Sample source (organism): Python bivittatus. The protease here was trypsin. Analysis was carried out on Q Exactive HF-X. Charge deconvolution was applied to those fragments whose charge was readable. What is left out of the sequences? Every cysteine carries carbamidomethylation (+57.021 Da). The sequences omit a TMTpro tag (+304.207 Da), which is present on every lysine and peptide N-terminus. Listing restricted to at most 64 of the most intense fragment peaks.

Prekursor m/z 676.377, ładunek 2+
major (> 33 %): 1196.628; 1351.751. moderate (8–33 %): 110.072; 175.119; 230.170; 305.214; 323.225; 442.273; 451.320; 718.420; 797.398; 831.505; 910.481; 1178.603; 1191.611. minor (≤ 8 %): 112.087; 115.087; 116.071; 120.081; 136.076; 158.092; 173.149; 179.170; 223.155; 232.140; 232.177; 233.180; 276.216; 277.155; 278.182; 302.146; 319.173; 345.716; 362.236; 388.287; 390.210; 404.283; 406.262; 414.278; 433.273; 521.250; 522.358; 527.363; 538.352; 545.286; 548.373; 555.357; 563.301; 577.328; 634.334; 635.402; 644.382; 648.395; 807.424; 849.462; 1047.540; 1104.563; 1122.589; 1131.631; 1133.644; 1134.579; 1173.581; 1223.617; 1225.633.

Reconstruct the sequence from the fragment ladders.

At charge 2+, a precursor m/z of 676.377 gives a neutral mass of 1350.739 Da.

In the y series, reading runs from the C-terminus and begins at water plus a proton (19.018):
y1 175.119: +156.101 = R
y2 232.140: +57.021 = G
y3 319.173: +87.033 = S
y4 390.210: +71.037 = A
y5 521.250: +131.040 = M
y6 634.334: +113.084 = L/I
y7 797.398: +163.064 = Y
y8 910.481: +113.083 = L/I
MH+ - last y ion: 441.27 = H with the terminal +304.21

From a start of one proton (1.007), the b ions read from the N-terminal end:
b1 442.273: +441.266 = H with the terminal +304.21
b2 555.357: +113.084 = L/I
b3 718.420: +163.063 = Y
b4 831.505: +113.085 = L/I

Peptide: HIYLMASGR | calculated mass: 1350.740 Da. Telling L from I takes more than these masses.

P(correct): 99%
Annotated peaks: 110.072 = imm. H; 112.087 = imm. R-NH3; 136.076 = imm. Y; 158.092 = y1-NH3; 175.119 = y1; 232.140 = y2; 302.146 = y3-NH3; 305.214 = intact tag; 319.173 = y3; 390.210 = y4; 414.278 = a1; 442.273 = b1; 521.250 = y5; 527.363 = a2; 555.357 = b2; 634.334 = y6; 718.420 = b3; 797.398 = y7; 831.505 = b4; 910.481 = y8; 1351.751 = prec